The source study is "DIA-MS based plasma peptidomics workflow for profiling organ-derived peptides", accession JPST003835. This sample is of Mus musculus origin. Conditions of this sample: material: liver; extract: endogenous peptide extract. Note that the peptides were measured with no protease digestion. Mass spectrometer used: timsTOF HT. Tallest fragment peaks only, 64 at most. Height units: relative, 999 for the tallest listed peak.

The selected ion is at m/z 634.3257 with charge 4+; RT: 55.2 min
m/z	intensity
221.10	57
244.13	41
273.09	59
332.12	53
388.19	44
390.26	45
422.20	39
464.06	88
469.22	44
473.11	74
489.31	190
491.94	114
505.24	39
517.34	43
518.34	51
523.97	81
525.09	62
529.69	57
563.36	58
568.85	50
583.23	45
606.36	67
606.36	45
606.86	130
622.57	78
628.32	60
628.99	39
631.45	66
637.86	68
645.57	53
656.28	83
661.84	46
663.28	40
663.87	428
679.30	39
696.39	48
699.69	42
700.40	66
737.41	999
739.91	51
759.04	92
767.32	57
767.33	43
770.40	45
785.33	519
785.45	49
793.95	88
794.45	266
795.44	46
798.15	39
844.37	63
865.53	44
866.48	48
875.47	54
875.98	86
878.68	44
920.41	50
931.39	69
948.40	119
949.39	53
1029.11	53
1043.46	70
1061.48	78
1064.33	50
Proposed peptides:
1) SPGPTDTEYLFDSFFSLIKKGKG	highly likely
Chemical formula: C118H176N26O36 | Calculated monoisotopic mass: 2533.2741 Da | Explained intensity: 52% | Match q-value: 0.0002 | From protein: Carbamoyl-phosphate synthase [ammonia], mitochondrial (Cps1, Q8C196) | Protein's organism: Mus musculus
Assigned peaks:
m/z 517.34: y5
m/z 489.31: y9^2
m/z 606.36: y11^2 +SF
m/z 663.87: y12^2 +D
m/z 737.41: y13^2 +F
m/z 491.94: y13^3
m/z 793.95: y14^2 +L
m/z 875.47: y15^2 +Y
m/z 656.28: b7
m/z 785.33: b8 +E
m/z 948.40: b9 +Y
m/z 1061.48: b10 +L
m/z 244.13: y3-NH3
m/z 785.45: y14-NH3^2
m/z 866.48: y15-H2O^2
m/z 422.20: b5-H2O
m/z 767.32: b8-H2O
m/z 1043.46: b10-H2O